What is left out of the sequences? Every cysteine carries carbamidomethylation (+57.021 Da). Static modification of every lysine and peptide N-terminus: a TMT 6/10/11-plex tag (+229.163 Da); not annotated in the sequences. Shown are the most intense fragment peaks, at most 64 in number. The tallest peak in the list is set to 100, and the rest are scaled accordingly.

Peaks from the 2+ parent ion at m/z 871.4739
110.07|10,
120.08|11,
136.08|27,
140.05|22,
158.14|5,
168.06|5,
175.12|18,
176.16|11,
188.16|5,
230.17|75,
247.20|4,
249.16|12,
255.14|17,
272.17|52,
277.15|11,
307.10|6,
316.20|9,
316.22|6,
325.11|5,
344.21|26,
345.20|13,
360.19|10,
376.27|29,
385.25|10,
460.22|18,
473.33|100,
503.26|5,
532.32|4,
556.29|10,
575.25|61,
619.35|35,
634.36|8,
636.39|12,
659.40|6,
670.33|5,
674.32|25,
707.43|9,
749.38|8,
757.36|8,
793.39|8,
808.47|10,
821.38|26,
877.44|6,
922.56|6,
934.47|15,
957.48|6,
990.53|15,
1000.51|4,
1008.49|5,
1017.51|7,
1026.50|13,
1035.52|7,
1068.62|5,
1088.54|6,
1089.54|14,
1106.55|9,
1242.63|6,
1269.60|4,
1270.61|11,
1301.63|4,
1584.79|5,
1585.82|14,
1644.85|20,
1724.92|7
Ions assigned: 376.27 y1 +K, 473.33 y2 +P, 636.39 y3 +Y, 707.43 y4 +A, 808.47 y5 +T, 1068.62 y7 +FL, 345.20 b1 +D, 460.22 b2 +D, 575.25 b3 +D, 674.32 b4 +V, 821.38 b5 +F, 934.47 b6 +L, 1035.52 b7 +T, 1106.55 b8 +A, 1269.60 b9 +Y, 1017.51 b7-H2O, 1088.54 b8-H2O, 793.39 a5, 120.08 F immonium, 136.08 Y immonium, 230.17 intact tag
Likeliest peptide: DDDVFLTAYPK, probability 0.99
Modifications: only the fixed ones
Monoisotopic mass: 1740.9340 Da
Error: -0.4 ppm
Explained intensity: 51%
Cleavages seen: 10 of 10
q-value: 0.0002
Measured neutral mass: 1740.933 Da
Order not shown by the fragments: none

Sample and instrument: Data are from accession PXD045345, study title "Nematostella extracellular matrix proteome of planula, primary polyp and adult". Sample source (organism): Nematostella vectensis. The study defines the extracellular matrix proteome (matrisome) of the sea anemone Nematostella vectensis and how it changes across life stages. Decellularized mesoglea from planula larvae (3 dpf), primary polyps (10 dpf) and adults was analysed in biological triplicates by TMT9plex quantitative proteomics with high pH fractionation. The sample: material: decellularized mesoglea (extracellular matrix). The protease used was trypsin. Data acquired on Q Exactive.